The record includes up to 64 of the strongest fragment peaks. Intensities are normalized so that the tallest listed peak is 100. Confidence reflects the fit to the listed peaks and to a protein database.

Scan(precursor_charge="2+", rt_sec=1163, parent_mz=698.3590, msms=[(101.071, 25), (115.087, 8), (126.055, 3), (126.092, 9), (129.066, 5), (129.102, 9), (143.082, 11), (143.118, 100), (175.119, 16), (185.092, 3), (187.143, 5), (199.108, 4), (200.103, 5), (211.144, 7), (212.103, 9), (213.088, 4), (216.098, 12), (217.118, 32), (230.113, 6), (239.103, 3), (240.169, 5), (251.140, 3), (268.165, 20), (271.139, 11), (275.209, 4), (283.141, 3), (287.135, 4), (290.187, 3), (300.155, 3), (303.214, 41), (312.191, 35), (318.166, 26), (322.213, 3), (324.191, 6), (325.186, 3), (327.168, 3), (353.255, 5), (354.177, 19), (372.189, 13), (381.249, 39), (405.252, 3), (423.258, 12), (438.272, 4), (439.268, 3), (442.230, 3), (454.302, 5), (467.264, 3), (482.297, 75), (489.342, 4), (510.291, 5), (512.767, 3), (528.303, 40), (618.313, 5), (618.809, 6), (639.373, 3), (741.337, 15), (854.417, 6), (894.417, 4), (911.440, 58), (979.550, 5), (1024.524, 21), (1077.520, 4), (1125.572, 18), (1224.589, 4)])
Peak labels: 911.44 [y7] | 303.21 [y2] | 101.07 [Q immonium] | 1024.52 [y8] | 354.18 [b4-H2O] | 1125.57 [y9] | 175.12 [y1] | 741.34 [y5] | 372.19 [b4] | 271.14 [b3] | 143.08 [b2] | 115.09 [a2] | 618.81 [y10-NH3(2+)] | 854.42 [y6] | 618.31 [y10-H2O(2+)] | 894.42 [y7-NH3] | 467.26 [b5-H2O] | 512.77 [y8(2+)]
Assignment: AAQTIGIC[Carbamidomethyl]YDKR - 99%
PTMs: carbamidomethylation on C8
Formula: C59H98N18O19S
Calculated monoisotopic mass: 1394.6976 Da
Error: +4.2 ppm
Matched intensity: 34%
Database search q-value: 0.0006
Protein's organism: Plasmodium falciparum
Observed mass: 1394.703 Da
Residues whose order the peaks leave open: C8-D10

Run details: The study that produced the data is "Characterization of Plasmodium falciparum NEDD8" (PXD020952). organism=Plasmodium falciparum D10. Experimental condition: strain: D10; material: asexual erythrocytic stage parasites (saponin-isolated); genotype: expressing HA-tagged PfNEDD8; treatment: anti-HA immunoprecipitation; medium: RPMI1640-albumax in human erythrocytes; time: asynchronous culture; extract: anti-HA immunoprecipitate, in-gel trypsin digest. Cleaved with trypsin. MS/MS on Q Exactive HF, fragmentation by HCD.